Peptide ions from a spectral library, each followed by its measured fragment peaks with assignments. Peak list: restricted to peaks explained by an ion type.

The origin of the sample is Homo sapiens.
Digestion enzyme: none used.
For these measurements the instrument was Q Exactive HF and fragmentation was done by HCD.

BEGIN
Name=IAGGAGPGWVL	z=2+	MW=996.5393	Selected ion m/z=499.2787
       m/e     I(rel) Annotation
================================
     70.07         16     imm. P
     86.10        100   imm. L/I
    132.10         13         y1
    157.13         20         a2
    185.13         19         b2
    243.11         13   int GGAG
    299.17          9         b4
    427.23          9         b6
    474.27          7         y4
    571.32         69         y5
    699.38          7         y7
    813.43          9         y9
    884.47          8        y10
END
Reliability: strong

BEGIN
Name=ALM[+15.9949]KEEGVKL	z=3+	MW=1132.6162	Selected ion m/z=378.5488
       m/e     I(rel) Annotation
================================
     84.05          5 imm. E-H2O
     84.08         36 imm. K-NH3
     86.10        100   imm. L/I
    102.06          6     imm. E
    132.10         11         y1
    157.13         56         a2
    185.13          9         b2
    243.17          4     y2-NH3
    260.20         13         y2
    276.14          4 int M[+15.9949]K
    401.74          2      y7^2+
    415.18          3   int EEGV
    416.29          3         y4
    443.26          5 y8-CH4SO^2+
    475.26         11      y8^2+
    527.32          3     y5-H2O
    531.80          3      y9^2+
    674.38          5         y6
    802.47          3         y7
END
Reliability: very strong

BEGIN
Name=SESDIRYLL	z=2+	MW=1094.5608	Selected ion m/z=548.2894
       m/e     I(rel) Annotation
================================
     84.05          7 imm. E-H2O
     86.10        100   imm. L/I
     88.04         10     imm. D
    102.06          9     imm. E
    132.10         47         y1
    136.08         19     imm. Y
    189.09         36         a2
    217.08         26         b2
    677.44         28         y5
    792.46          7         y6
    879.49         28         y7
    964.47          5         b8
END
Reliability: very strong